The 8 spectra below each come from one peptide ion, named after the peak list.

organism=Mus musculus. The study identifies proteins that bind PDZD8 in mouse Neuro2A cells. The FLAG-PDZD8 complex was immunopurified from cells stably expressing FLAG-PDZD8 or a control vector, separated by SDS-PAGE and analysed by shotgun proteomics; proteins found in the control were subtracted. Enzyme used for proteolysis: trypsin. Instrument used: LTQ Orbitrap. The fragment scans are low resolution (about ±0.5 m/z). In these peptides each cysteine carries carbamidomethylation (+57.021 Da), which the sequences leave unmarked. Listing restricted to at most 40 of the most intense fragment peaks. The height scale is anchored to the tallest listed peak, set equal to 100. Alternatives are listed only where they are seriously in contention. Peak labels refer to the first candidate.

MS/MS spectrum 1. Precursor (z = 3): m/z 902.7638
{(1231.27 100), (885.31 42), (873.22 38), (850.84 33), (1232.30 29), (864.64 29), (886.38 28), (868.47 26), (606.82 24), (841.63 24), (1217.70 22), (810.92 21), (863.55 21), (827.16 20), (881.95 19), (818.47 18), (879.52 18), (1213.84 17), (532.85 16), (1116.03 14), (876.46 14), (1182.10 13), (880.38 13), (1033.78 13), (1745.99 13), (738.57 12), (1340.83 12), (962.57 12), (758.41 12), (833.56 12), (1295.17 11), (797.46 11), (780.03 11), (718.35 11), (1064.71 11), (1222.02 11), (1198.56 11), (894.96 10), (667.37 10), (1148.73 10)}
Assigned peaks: y7 = 833.56, y8 +E = 962.57, y10 +DA = 1148.73, b9 = 879.52, b11 +NA = 1064.71, b11++ = 532.85, b12++ +F = 606.82, b13 +E = 1340.83, b15++ +FA = 780.03, b17++ +DA = 873.22, b23++ = 1231.27, b24++ +K = 1295.17, b23-H2O++ = 1222.02
Leading candidate: APVPTSVQVNAFEFADAEEDDEVKV - strong
Error: -0.5 ppm | Bonds covered: 9 of 24 | Source protein: Cdc42 effector protein 1 (Cdc42ep1, Q91W92) | Organism: Mus musculus

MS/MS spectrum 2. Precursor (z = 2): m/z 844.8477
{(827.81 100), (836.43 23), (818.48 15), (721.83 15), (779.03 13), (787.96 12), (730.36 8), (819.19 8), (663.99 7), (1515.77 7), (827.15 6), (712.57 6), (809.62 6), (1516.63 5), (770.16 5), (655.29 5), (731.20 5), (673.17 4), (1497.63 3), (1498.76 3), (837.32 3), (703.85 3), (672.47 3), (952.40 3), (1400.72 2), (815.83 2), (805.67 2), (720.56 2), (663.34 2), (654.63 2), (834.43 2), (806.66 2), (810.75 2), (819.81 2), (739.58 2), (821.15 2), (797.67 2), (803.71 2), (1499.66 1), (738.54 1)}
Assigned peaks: b6 = 721.83, b7 +G = 779.03, b8-NH3 = 819.19
Leading candidate: DDDYRGGGDRYEDR - strong
Error: -0.8 ppm | Bonds covered: 2 of 13 | Source protein: Eukaryotic translation initiation factor 4B (Eif4b, Q8BGD9) | Organism: Mus musculus

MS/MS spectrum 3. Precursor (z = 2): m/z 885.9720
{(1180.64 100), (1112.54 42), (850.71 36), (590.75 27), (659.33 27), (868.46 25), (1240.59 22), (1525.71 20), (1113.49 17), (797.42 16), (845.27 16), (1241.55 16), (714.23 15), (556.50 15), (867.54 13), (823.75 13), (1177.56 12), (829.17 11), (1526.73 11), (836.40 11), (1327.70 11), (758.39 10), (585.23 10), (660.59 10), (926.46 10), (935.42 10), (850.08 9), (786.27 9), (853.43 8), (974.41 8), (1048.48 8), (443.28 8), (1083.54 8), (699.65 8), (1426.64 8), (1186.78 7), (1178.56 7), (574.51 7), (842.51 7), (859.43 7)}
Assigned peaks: y6 = 659.33, y8 +AD = 845.27, y9 +E = 974.41, y11 +LV = 1186.78, y15++ = 850.71, b5 = 585.23, b7 +LV = 797.42, b8 +E = 926.46, b10 +AD = 1112.54, b12 +GA = 1240.59, b13 +W = 1426.64, b14 +V = 1525.71, b10 iso1 = 1113.49, b12 iso1 = 1241.55, b14 iso1 = 1526.73
Leading candidate: AERDILVEADGAWVVK - very strong
Error: -1.0 ppm | Bonds covered: 8 of 15 | Source protein: Serine/threonine-protein kinase 38-like (Stk38l, Q7TSE6) | Organism: Mus musculus

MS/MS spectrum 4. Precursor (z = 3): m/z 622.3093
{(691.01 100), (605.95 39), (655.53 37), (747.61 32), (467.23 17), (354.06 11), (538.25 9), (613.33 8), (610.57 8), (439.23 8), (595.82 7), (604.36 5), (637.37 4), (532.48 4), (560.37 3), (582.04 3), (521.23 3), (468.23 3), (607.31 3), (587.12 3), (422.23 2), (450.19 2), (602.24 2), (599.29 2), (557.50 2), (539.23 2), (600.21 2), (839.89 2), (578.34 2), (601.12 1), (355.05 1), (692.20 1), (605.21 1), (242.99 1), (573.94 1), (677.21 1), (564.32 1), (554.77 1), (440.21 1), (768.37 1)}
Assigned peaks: y7++ = 439.23, y9++ +DA = 532.48, y10++ +F = 605.95, y11++ +V = 655.53, y12++ +A = 691.01, y13++ +I = 747.61, y15+++ +GQ = 560.37, b4-H2O = 354.06, b5-H2O = 467.23, b6-H2O = 538.25, b7-H2O = 637.37, b9-H2O++ = 450.19, b4-H2O iso1 = 355.05, b6-H2O iso1 = 539.23
Leading candidate: EGGQIAVFDATNTTRER - strong
Error: -0.8 ppm | Bonds covered: 7 of 16 | Source protein: 6-phosphofructo-2-kinase/fructose-2, 6-biphosphatase 3 splice variant 2 (Pfkfb3, A7UAK5) | Organism: Mus musculus

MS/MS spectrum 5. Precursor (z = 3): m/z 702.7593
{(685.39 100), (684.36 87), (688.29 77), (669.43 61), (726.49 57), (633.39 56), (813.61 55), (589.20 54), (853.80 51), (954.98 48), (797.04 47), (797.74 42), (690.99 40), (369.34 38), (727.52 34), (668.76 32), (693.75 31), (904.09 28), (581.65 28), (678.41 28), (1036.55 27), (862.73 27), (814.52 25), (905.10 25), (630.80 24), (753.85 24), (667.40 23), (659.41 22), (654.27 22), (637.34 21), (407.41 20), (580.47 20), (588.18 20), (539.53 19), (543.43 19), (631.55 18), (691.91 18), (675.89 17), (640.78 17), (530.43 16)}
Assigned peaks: y4 = 530.43, y6 +PV = 726.49, y7 +S = 813.61, y7++ = 407.41, y14++ = 753.85, y15++ +S = 797.04, y16++ +L = 853.80, y17++ +T = 904.09, y18++ +T = 954.98, y19+++ +P = 669.43, b14++ = 690.99, b19+++ = 654.27, y6 iso1 = 727.52, y7 iso1 = 814.52
Leading candidate: TPTTLSIKPLGAISPVLNRK - strong
Error: -0.5 ppm | Bonds covered: 10 of 19 | Source protein: PDZ domain-containing protein 8 (Pdzd8, B9EJ80) | Organism: Mus musculus

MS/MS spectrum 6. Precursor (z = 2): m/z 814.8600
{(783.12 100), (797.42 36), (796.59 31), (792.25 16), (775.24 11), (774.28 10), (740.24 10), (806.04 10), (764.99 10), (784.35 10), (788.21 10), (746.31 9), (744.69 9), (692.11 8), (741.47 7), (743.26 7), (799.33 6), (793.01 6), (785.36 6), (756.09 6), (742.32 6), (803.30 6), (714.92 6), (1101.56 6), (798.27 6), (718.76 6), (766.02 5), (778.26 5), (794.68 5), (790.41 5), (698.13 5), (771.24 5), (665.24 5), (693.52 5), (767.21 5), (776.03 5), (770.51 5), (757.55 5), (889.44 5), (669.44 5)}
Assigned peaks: y7 = 889.44, y9 +PD = 1101.56, y12++ +CTE = 746.31, b6 = 740.24, prec-H2O++ = 806.04
Leading candidate: HCTEPDRPNEM[Oxidation]VK - strong
Error: -1.7 ppm | Bonds covered: 3 of 12 | Source protein: RNA-directed DNA polymerase (Q61709) | Organism: Mus musculus

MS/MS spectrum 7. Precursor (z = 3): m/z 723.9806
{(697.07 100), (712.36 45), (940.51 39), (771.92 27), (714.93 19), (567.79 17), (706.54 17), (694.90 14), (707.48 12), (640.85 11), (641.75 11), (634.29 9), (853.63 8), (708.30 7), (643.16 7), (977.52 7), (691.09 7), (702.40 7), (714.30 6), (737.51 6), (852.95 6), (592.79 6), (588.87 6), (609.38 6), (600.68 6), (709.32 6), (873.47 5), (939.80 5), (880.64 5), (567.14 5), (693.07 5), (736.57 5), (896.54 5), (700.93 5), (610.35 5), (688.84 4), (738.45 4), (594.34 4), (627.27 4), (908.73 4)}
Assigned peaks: y8 = 977.52, y10++ +FR = 640.85, y13++ +YNF = 852.95, y14++ +S = 896.54, y5-NH3 = 634.29
Leading candidate: QYSSYNFFRPDNEEAM[Oxidation]R - strong
Error: -1.0 ppm | Bonds covered: 4 of 16 | Source protein: 6-phosphofructo-2-kinase/fructose-2, 6-biphosphatase 3 splice variant 2 (Pfkfb3, A7UAK5) | Organism: Mus musculus

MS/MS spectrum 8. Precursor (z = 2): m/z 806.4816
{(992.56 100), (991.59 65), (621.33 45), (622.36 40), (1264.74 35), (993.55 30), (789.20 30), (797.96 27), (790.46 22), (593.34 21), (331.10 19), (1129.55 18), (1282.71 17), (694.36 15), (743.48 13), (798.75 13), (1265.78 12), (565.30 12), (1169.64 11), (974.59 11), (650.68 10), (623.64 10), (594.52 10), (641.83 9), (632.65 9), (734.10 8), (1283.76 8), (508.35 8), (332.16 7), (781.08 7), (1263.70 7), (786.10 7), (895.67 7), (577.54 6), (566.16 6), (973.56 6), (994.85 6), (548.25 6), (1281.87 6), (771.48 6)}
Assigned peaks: y3 +PSK = 331.10, y9 = 991.59, y10++ +H = 565.30, b6 = 621.33, b12 = 1281.87, y9-H2O = 973.56, y9-NH3 = 974.59, b12-H2O = 1263.70, b12-NH3 = 1264.74, a6 = 593.34, b12-NH3 iso1 = 1265.78
Leading candidate: LISGIHPPPQKLPSK - strong
Error: -1.3 ppm | Bonds covered: 3 of 14 | Source protein: PDZ domain-containing protein 8 (Pdzd8, B9EJ80) | Organism: Mus musculus